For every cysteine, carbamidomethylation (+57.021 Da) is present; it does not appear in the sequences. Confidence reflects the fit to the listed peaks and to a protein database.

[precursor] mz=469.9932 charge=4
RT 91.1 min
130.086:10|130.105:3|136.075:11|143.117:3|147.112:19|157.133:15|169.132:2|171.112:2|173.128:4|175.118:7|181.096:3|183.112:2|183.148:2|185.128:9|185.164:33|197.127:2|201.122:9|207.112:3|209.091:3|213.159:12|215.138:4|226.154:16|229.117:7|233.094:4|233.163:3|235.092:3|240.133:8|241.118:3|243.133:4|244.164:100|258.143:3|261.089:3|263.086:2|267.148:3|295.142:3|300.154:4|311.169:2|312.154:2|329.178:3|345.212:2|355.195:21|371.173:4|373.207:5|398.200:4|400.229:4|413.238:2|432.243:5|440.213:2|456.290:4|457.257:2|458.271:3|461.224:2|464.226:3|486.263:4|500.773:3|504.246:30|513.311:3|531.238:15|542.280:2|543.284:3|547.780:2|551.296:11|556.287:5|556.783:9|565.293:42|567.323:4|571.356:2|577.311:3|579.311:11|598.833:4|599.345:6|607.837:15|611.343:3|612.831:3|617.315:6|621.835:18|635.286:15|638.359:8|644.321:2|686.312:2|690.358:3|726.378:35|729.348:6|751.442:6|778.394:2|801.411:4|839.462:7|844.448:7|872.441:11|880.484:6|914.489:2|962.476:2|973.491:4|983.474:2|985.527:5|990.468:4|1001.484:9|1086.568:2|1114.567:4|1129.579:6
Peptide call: KEASDLLRSELMMEPK
Match confidence: secure
Runners-up: -
PTMs: none; Precursor mass error: +0.1 ppm; Share of listed intensity explained: 52%; From protein: EF-hand domain-containing protein (A0A671W847); Protein positions: 31-46; Taxon: Sparus aurata; Order not shown by the fragments: K1-E2, S4-D5, L7-R8
Matched peaks: 244.164 (y(2)), 565.293 (b(10)^2), 504.246 (y(4)), 355.195 (y(3)-18), 147.112 (y(1)), 621.835 (b(11)^2), 226.154 (y(2)-18), 531.238 (b(5)), 635.286 (y(5)), 130.086 (y(1)-17), 201.122 (int(DL-28)), 556.783 (b(10)-17^2), 240.133 (b(2)-18), 229.117 (int(DL)), 617.315 (y(10)^2), 1129.579 (b(10)), 556.287 (b(10)-18^2), 373.207 (y(3)), 215.138 (int(EL-28)), 243.133 (int(EL)), 486.263 (int(LRSE)), 233.094 (int(ME-28)), 398.200 (b(4)-18), 612.831 (b(11)-18^2), 258.143 (b(2)), 500.773 (b(9)^2), 261.089 (int(ME)), 235.092 (int(MM-28)), 329.178 (b(3)), 241.118 (b(2)-17), 457.257 (b(8)^2), 644.321 (b(6)), 311.169 (b(3)-18), 263.086 (int(MM)), 312.154 (b(3)-17)
Further peaks fit a co-eluting peptide: VLFFSTPK/2 at m/z 469.77, with 213.159 (b(2)), 345.212 (y(3)), 432.243 (y(4)), 579.311 (y(5)), 726.378 (y(6)), 839.462 (y(7))

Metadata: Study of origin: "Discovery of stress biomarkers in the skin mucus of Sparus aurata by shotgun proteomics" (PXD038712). Sample origin: Sparus aurata. Conditions of this sample: material: skin mucus; treatment: hypoxia. enzyme=trypsin. The instrument was Q Exactive.